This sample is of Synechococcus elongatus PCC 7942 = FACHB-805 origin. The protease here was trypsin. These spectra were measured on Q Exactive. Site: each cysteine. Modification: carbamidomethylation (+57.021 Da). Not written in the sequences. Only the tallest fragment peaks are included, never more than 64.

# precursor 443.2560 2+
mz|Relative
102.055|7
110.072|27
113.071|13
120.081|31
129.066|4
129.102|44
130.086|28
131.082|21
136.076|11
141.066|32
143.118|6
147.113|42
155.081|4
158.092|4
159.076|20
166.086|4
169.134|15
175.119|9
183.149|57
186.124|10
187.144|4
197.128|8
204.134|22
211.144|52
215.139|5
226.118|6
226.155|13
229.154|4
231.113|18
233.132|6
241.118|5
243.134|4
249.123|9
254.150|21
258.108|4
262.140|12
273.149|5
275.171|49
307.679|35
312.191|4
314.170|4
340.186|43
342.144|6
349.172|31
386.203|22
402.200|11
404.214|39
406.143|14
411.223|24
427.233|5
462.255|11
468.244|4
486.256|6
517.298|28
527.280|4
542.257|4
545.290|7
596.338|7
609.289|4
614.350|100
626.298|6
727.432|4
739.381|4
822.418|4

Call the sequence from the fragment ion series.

Precursor neutral mass is 884.497 Da (m/z 443.2560, charge state 2+).

For the y series, read from the C-terminus and start from water plus a proton (19.018):
y1 147.113: +128.095 = K
y2 204.134: +57.021 = G
y3 275.171: +71.037 = A
y4 404.214: +129.043 = E
y5 517.298: +113.084 = L/I
y6 614.350: +97.052 = P
y7 727.432: +113.082 = L/I
What remains between the final y ion and the whole peptide (MH+)? 158.07 = maybe A + S, or G + T; order not shown

Sequence with mass gaps: {158.07}LPLEAGK. Read L as L or I.

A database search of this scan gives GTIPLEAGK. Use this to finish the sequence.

158.07: GT, 158.069 by calculation
Peptide mass: 884.497 Da (calculated).

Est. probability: 99%
Peak assignments: y6 614.350; internal IP-CO 183.149; internal IP 211.144; y3 275.171; y1-H2O 129.102; internal PLE 340.186; y1 147.113; y4 404.214; y6²⁺ 307.679; b2-H2O 141.066; y1-NH3 130.086; y5 517.298; internal PLEA 411.223; y2 204.134; y4-H2O 386.203; a2 131.082; b3-H2O 254.150; b2 159.076; y2-H2O 186.124; internal TI-H2O 197.128; y6-H2O 596.338; immonium E 102.055; internal TI 215.139; internal LE 243.134; internal TI-CO 187.144; y7 727.432; internal EAG 258.108; internal PLEAG 468.244; internal LEA 314.170; internal TIP 312.191; internal AG 129.066